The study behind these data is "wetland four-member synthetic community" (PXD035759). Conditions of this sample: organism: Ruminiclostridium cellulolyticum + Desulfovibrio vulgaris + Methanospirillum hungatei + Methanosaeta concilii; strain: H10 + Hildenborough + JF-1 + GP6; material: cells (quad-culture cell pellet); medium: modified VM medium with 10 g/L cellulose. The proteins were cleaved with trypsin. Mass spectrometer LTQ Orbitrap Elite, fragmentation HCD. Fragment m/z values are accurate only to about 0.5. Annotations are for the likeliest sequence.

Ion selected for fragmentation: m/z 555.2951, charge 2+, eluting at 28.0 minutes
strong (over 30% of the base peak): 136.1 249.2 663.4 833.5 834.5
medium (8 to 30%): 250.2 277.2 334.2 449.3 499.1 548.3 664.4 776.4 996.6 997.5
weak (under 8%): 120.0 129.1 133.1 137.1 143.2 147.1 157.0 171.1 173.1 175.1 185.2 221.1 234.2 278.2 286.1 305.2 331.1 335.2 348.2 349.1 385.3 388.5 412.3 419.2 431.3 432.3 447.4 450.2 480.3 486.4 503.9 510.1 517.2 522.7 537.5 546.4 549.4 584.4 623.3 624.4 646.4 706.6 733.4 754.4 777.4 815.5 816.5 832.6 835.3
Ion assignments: 147.1 [y1]; 234.2 [y2]; 348.2 [y3]; 449.3 [y4]; 548.3 [y5]; 663.4 [y6]; 776.4 [y7]; 833.5 [y8]; 996.6 [y9]; 499.1 [y9++]; 277.2 [b2]; 334.2 [b3]; 447.4 [b4]; 129.1 [y1-H2O]; 331.1 [y3-NH3]; 432.3 [y4-NH3]; 646.4 [y6-NH3]; 815.5 [y8-H2O]; 816.5 [y8-NH3]; 249.2 [a2]; 419.2 [a4]; 546.4 [prec-H2O++]; 136.1 [immonium Y]; 450.2 [y4 13C]; 549.4 [y5 13C]; 664.4 [y6 13C]; 777.4 [y7 13C]; 834.5 [y8 13C]; 997.5 [y9 13C]
Candidates, best first: {"LYGIDVTNSK": "very strong, 99%"}
Modified residues: none
Elemental formula: C49H80N12O17
Intensity explained: 84%
Bond coverage: 9 of 9
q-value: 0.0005
Protein match: Heat shock protein DnaJ domain protein (Ccel_0397, B8I5W5)
Protein's organism: Ruminiclostridium cellulolyticum
Neutral mass: 1108.576 Da
Residues whose order the peaks leave open: none